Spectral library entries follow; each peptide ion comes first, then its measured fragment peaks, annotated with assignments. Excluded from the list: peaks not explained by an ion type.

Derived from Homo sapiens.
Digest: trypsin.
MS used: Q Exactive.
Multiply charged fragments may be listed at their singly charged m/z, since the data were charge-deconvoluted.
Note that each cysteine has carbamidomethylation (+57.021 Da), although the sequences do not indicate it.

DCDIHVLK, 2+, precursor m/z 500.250
237.134;10 [HV internal]
260.198;21 [y2]
276.063;14 [b2]
350.218;16 [IHV internal]
359.263;14 [y3]
366.177;59 [DIH internal]
391.092;30 [b3]
434.225;17 [y7-NH3 2+]
465.245;50 [DIHV internal]
478.314;7 [y4-H2O]
496.323;75 [y4]
504.176;10 [b4]
526.204;14 [CDIH internal]
609.412;33 [y5]
613.241;33 [a5]
641.234;65 [b5]
712.310;13 [a6]
724.433;100 [y6]
740.303;33 [b6]
853.384;19 [b7]
884.464;54 [y7]
Match probability: 0.99